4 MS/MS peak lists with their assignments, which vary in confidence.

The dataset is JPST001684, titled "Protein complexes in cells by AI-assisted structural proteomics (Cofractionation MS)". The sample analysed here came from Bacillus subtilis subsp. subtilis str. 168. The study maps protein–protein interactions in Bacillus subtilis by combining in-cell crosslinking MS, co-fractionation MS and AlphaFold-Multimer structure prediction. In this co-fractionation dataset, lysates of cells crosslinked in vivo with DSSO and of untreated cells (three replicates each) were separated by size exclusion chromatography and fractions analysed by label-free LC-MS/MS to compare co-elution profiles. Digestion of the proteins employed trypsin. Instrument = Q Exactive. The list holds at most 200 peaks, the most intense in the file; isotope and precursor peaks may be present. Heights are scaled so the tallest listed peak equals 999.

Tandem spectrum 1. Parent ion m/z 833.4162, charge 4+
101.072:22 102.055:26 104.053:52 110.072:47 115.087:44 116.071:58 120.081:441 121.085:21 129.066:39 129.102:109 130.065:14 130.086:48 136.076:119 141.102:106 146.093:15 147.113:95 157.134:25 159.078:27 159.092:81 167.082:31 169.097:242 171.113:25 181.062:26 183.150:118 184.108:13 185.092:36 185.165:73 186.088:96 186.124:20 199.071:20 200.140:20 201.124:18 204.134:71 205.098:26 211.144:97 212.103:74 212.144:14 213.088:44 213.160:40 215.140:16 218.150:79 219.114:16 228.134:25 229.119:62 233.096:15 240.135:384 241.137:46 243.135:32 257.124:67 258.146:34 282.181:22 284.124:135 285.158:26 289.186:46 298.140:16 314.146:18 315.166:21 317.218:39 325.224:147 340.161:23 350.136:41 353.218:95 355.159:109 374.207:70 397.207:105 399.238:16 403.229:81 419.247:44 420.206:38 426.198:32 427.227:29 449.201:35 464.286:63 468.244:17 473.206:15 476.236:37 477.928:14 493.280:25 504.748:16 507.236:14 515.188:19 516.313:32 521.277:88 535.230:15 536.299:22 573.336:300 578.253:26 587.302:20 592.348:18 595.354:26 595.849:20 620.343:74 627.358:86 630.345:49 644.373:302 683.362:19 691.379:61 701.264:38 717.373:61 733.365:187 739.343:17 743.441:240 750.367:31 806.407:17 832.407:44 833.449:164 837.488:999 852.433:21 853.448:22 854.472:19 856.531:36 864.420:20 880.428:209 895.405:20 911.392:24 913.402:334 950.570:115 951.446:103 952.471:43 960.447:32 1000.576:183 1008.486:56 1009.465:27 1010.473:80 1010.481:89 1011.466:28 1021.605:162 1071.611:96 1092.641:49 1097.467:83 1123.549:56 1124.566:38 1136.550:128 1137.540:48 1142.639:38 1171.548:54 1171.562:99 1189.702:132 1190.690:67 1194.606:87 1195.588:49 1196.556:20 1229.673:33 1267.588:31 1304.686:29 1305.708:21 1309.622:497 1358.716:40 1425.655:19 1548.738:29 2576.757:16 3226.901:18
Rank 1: NRSDLFFAGQMTGVEGYVESAASGLVAGINAAK
Estimated confidence: 99%
Taxon: Bacillus subtilis; Order not shown by the fragments: N1-D4, L5-F6, T12-G13, V14-V18, S23-G24
Assigned peaks:
* 147.113 = y1
* 218.150 = y2
* 289.186 = y3
* 403.229 = y4
* 516.313 = y5
* 573.336 = y6
* 644.373 = y7
* 743.441 = y8
* 856.531 = y9
* 1000.576 = y11
* 1071.611 = y12
* 1142.639 = y13
* 1229.673 = y14
* 1358.716 = y15
* 473.206 = b4
* 733.365 = b6
* 880.428 = b7
* 476.236 = b8 2+
* 1008.486 = b9
* 504.748 = b9 2+
* 1136.550 = b10
* 1267.588 = b11
* 1425.655 = b13
* 129.102 = y1-H2O
* 130.086 = y1-NH3
* 200.140 = y2-H2O
* 201.124 = y2-NH3
* 1548.738 = b31-NH3 2+
* 852.433 = a7
* 228.134 = internal VAG
* 240.135 = internal TGV-H2O
* 257.124 = internal AGQ
* 258.146 = internal TGV
* 350.136 = internal EGY
* 449.201 = internal VEGY
* 101.072 = imm Q
* 102.055 = imm E
* 104.053 = imm M
* 120.081 = imm F
* 136.076 = imm Y
* 121.085 = imm F M+1
* 241.137 = internal TGV-H2O M+1

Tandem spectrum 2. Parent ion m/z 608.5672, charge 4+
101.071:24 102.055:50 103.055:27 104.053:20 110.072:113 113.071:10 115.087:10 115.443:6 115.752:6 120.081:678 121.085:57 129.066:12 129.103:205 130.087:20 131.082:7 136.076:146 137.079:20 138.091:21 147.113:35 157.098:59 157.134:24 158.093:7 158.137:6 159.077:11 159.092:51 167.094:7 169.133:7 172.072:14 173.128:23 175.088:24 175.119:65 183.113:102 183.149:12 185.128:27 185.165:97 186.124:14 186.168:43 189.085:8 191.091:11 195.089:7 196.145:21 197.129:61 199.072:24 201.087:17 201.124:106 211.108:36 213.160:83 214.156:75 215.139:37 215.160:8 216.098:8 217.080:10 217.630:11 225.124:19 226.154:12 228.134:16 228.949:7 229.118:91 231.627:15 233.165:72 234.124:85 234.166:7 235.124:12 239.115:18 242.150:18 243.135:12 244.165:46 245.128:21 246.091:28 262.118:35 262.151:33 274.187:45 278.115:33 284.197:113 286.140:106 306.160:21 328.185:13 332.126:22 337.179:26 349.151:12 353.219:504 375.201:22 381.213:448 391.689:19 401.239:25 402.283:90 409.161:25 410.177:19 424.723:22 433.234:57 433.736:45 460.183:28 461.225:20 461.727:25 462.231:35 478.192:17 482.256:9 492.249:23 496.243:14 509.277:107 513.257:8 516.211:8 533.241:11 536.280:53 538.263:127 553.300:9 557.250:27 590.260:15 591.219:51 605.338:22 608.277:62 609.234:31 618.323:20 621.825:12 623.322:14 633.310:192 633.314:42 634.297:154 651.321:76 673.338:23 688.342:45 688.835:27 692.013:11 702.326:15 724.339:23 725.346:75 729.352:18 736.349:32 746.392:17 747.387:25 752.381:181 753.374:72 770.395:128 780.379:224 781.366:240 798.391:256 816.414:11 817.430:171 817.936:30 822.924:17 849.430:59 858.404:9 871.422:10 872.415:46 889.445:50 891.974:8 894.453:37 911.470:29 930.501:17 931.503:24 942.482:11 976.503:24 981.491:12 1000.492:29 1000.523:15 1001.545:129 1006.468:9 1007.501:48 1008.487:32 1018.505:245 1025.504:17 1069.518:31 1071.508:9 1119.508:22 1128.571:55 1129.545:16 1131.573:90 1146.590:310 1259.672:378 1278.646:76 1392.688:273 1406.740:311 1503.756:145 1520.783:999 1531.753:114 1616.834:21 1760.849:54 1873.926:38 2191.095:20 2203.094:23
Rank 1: QITHGNFINFLESENREVRK
Estimated confidence: 99%
Taxon: Bacillus subtilis; Order not shown by the fragments: Q1-I2, T3-H4, G5-N6, S13-E14, N15-E17, V18-R19
Assigned peaks:
* 147.113 = y1
* 402.283 = y3
* 401.239 = y6 2+
* 509.277 = y8 2+
* 1146.590 = y9
* 1259.672 = y10
* 1406.740 = y11
* 1520.783 = y12
* 817.430 = y13 2+
* 976.503 = y16 2+
* 242.150 = b2
* 651.321 = b6
* 798.391 = b7
* 911.470 = b8
* 513.257 = b9 2+
* 129.103 = y1-H2O
* 130.087 = y1-NH3
* 1000.523 = y8-NH3
* 1128.571 = y9-H2O
* 621.825 = y10-NH3 2+
* 1503.756 = y12-NH3
* 752.381 = y12-NH3 2+
* 1616.834 = y13-NH3
* 225.124 = b2-NH3
* 231.627 = b4-H2O 2+
* 633.310 = b6-H2O
* 634.297 = b6-NH3
* 780.379 = b7-H2O
* 781.366 = b7-NH3
* 894.453 = b8-NH3
* 1007.501 = b9-H2O
* 1008.487 = b9-NH3
* 101.071 = a1
* 214.156 = a2
* 770.395 = a7
* 167.094 = internal HG-CO
* 172.072 = internal GN
* 195.089 = internal HG
* 197.129 = internal IT-H2O
* 199.072 = internal ES-H2O
* 201.124 = internal EV-CO
* 211.108 = internal EV-H2O
* 215.139 = internal IT
* 217.080 = internal ES
* 228.134 = internal IN
* 229.118 = internal EV
* 234.124 = internal NF-CO
* 239.115 = internal TH
* 243.135 = internal LE
* 262.118 = internal NF
* 375.201 = internal NFI
* 410.177 = internal THGN
* 102.055 = imm E
* 110.072 = imm H
* 120.081 = imm F
* 121.085 = imm F M+1
* 215.160 = a2 M+1
* 235.124 = internal NF-CO M+1
* 817.936 = y13 2+ M+1

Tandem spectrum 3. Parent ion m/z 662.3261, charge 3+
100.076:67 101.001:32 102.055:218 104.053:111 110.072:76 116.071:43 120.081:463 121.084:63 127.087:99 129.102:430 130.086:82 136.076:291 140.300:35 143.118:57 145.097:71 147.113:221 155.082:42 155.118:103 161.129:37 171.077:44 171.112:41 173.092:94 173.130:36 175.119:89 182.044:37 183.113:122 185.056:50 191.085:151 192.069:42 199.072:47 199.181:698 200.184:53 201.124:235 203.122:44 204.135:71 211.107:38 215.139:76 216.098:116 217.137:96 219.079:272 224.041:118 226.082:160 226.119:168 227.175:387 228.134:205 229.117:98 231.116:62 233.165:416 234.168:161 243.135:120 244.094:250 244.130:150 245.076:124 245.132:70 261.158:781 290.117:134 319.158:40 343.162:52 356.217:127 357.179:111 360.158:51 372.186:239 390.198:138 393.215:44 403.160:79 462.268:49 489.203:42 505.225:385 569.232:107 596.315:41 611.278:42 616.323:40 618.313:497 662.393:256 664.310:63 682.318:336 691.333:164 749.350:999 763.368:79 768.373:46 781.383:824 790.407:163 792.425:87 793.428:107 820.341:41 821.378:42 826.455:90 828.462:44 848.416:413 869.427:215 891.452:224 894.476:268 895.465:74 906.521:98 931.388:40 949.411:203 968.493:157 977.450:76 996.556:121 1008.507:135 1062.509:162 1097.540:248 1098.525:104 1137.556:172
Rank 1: ATGSHDLVLNEVMLDENK
Estimated confidence: 99%
Taxon: Bacillus subtilis; Order not shown by the fragments: A1-T2, G3-D6
Assigned peaks:
* 147.113 = y1
* 261.158 = y2
* 390.198 = y3
* 505.225 = y4
* 618.313 = y5
* 749.350 = y6
* 848.416 = y7
* 977.450 = y8
* 173.092 = b2
* 569.232 = b6
* 682.318 = b7
* 781.383 = b8
* 894.476 = b9
* 1008.507 = b10
* 1137.556 = b11
* 129.102 = y1-H2O
* 130.086 = y1-NH3
* 244.130 = y2-NH3
* 372.186 = y3-H2O
* 869.427 = y15-H2O 2+
* 155.082 = b2-H2O
* 664.310 = b7-H2O
* 763.368 = b8-H2O
* 145.097 = a2
* 201.124 = internal DL-CO
* 203.122 = internal VM-CO
* 216.098 = internal NE-CO
* 217.137 = internal ML-CO
* 226.082 = internal NE-H2O
* 228.134 = internal LN
* 229.117 = internal DL
* 231.116 = internal VM
* 244.094 = internal NE
* 245.076 = internal DE
* 245.132 = internal ML
* 343.162 = internal NEV
* 357.179 = internal LNE
* 360.158 = internal EVM
* 489.203 = internal MLDE
* 102.055 = imm E
* 104.053 = imm M
* 110.072 = imm H

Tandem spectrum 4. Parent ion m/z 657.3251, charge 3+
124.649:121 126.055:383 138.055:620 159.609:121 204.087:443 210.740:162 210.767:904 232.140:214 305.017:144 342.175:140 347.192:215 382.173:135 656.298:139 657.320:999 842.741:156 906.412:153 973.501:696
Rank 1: [Acetyl]-MTQDELYMKEAIKEAK
Estimated confidence: 55%
Assigned peaks:
* 347.192 = y3
* 657.320 = precursor 3+